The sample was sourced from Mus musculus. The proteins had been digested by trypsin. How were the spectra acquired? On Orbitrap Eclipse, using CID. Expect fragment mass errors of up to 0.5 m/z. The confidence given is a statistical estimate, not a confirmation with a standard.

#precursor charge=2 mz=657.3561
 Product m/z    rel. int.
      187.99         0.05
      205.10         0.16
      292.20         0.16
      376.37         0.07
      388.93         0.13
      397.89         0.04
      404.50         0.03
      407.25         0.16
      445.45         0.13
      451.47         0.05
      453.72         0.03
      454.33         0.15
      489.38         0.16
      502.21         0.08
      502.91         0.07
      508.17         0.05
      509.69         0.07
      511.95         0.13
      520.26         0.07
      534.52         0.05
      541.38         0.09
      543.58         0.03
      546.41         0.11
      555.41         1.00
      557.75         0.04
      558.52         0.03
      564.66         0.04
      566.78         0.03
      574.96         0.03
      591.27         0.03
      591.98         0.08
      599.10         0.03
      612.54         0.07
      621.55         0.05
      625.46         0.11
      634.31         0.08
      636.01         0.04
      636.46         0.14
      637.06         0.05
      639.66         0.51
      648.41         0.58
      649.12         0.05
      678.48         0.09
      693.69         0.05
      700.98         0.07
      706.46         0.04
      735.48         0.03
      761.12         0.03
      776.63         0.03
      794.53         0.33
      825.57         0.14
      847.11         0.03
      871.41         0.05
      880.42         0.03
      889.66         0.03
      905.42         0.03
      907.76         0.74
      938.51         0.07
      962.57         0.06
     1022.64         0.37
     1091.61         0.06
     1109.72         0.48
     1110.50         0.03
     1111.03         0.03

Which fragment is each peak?
205.10: y1 | 292.20: y2 | 407.25: y3 | 520.26: y4 | 678.48: y6 | 825.57: y7 | 938.51: y8 | 376.37: b1 | 489.38: b2 | 636.46: b3 | 794.53: b5 | 907.76: b6 | 1022.64: b7 | 1109.72: b8 | 502.21: y4-H2O | 776.63: b5-H2O | 889.66: b6-H2O | 1091.61: b8-H2O | 648.41: parent-H2O++

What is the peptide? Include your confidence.
[TMTpro]-ALFGTIDSW 99%

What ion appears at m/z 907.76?
Assignment for m/z 907.76: b6, i.e. the first 6 residues (ALFGTI), charge 1+.